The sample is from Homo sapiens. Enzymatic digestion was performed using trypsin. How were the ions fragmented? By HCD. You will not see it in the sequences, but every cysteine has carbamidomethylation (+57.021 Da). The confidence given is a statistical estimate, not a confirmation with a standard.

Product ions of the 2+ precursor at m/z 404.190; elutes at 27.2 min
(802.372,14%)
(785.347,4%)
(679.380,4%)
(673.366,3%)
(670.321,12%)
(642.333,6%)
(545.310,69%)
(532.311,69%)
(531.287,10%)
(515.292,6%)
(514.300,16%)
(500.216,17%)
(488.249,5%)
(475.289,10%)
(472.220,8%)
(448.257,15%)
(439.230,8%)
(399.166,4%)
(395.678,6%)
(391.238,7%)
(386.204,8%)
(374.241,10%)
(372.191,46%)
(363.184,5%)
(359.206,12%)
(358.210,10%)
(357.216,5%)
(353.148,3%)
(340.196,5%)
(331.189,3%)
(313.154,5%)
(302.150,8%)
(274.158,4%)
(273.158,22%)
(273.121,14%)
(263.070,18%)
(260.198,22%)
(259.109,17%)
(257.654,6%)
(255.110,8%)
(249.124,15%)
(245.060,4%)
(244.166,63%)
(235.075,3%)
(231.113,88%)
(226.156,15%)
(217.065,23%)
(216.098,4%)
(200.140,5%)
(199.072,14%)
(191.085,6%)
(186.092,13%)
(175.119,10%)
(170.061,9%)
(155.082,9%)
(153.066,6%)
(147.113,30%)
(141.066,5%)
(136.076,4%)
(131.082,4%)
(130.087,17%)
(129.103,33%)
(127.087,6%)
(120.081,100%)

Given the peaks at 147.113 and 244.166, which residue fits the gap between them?
Measured gap 97.053 versus residue mass 97.053: a match to proline (P).

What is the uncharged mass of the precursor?
Take the m/z, subtract 1.00728, multiply what remains by 2, and you get 806.365 Da.

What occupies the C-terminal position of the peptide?
K (lysine).

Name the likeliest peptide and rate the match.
{"M(ox)DPGFPK": "99%"}

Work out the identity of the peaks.
147.113 y1, 244.166 y2, 391.238 y3, 448.257 y4, 545.310 y5, 273.158 y5++, 263.070 b2, 129.103 y1-H2O, 130.087 y1-NH3, 226.156 y2-H2O, 642.333 y6-H2O, 199.072 b2-CH4SO, 245.060 b2-H2O, 353.148 b4-CH4SO, 500.216 b5-CH4SO, 235.075 a2, 372.191 p-CH4SO++, 395.678 p-NH3++, 302.150 int PGF, 120.081 F immonium

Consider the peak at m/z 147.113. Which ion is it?
For m/z 147.113, the assignment is y1: the last residue (K), charge 1+.